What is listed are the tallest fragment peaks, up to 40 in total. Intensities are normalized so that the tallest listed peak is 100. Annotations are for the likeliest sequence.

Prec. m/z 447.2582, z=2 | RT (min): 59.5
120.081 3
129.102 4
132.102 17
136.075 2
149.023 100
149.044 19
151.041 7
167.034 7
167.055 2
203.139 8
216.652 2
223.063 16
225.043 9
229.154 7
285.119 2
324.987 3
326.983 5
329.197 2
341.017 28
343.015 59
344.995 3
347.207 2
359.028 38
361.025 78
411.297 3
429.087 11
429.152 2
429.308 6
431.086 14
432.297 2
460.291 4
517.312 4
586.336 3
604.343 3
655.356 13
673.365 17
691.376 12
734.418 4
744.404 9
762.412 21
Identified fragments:
132.102 y1
203.139 y2
347.207 b3
460.291 b4
517.312 b5
604.343 b6
691.376 b7
762.412 b8
329.197 b3-H2O
586.336 b6-H2O
673.365 b7-H2O
744.404 b8-H2O
432.297 a4
734.418 a8
120.081 Imm-F
Candidate sequences:
  KAFIGSSAL, 99%
Mass error: +0.0 ppm
Bond coverage: 6 of 8
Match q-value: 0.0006
Protein match: Zinc finger protein with KRAB and SCAN domains 3 (ZKSCAN3, Q9BRR0)
Residues: 349-357
Taxon: Homo sapiens
Neutral mass: 892.502 Da

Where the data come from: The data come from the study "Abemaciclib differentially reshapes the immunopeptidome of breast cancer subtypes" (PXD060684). The sample comes from Homo sapiens. Recorded for this sample: strain: CAMA-1; material: cell line; health: breast adenocarcinoma (HR+); treatment: abemaciclib. These peptides were analyzed without prior protease digestion. Tandem mass spectra were obtained on LTQ FT.